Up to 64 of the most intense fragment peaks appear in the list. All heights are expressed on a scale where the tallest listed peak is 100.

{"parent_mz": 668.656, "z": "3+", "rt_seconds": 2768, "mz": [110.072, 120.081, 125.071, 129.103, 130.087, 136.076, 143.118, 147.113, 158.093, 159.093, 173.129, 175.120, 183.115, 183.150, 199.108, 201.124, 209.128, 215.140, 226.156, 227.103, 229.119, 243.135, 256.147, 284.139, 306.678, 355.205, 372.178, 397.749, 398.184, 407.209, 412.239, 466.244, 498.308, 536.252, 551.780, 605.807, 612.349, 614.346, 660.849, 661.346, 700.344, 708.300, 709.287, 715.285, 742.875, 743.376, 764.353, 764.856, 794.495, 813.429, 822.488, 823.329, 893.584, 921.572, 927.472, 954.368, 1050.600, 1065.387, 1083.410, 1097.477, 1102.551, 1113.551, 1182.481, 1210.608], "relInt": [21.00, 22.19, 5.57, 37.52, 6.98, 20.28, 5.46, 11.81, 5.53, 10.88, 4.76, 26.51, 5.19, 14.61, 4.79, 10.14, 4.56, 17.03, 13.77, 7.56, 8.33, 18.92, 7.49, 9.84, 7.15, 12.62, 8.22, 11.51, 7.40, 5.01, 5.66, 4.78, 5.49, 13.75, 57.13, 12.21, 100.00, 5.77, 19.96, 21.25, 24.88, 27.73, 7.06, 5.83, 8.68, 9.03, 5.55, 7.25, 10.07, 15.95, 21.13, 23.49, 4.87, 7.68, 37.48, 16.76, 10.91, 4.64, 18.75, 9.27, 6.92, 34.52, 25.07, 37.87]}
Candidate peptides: {"IRVENPIVEMDGDEMTR": "very strong, 99%"}
PTMs: none
Chemical formula: C82H138N24O30S2
Share of listed intensity explained: 34%
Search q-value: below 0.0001
Precursor neutral mass: 2002.946 Da
Residues the ladder does not order: I1-E4, G12-D13, M15-T16
Assignments: b(5) at 612.35, y(6) at 708.30, y(1) at 175.12, y(10) at 1182.48, y(7) at 823.33, b(7) at 822.49, y(9) at 1083.41, y(8) at 954.37, y(4) at 536.25, b(6)++ at 355.21, b(9) at 1050.60, a(7) at 794.50, b(5)++ at 306.68, y(1)-NH3 at 158.09, b(4) at 498.31, y(3) at 407.21

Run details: Proteins were cut into peptides with trypsin. Fragmentation = HCD.